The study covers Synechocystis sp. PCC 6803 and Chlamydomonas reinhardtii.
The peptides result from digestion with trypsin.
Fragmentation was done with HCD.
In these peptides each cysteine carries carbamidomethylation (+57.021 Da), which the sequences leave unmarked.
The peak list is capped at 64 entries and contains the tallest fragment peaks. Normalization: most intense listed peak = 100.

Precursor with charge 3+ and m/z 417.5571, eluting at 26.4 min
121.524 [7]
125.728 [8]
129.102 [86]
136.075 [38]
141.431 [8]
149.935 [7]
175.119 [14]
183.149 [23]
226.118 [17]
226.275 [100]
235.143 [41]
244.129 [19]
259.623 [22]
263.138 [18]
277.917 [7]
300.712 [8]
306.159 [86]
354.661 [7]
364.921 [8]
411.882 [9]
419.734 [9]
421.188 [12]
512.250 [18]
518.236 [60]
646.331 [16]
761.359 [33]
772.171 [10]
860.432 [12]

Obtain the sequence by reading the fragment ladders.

The precursor ion (m/z 417.5571, charge 3+) has a neutral mass of 1249.649 Da.

y-ion series, C-terminus onward, starting at 19.018 (water plus a proton):
y1 175.119: +156.101 = R
y2 306.159: +131.040 = M
y3 421.188: +115.029 = D
y4 518.236: +97.048 = P
y5 646.331: +128.095 = K
y6 761.359: +115.028 = D
y7 860.432: +99.073 = V
Gap between the last y ion and the whole peptide (MH+): 390.22 = a stretch that the mass alone does not identify

Partial sequence: {390.22}VDKPDMR.

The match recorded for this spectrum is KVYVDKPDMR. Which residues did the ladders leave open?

390.22 Da is KVY, whose residues add up to 390.227.
Its calculated mass is 1249.649 Da, and the precursor gives 1249.649.

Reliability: near certain
Interpreted peaks: 175.119 = y1 +R, 306.159 = y2 +M, 421.188 = y3 +D, 518.236 = y4 +P, 259.623 = y4^2, 646.331 = y5 +K, 761.359 = y6 +D, 860.432 = y7 +V, 512.250 = y8^2 +Y, 411.882 = p-17^3, 235.143 = int VY-28, 244.129 = int DK, 263.138 = int VY, 136.075 = imm. Y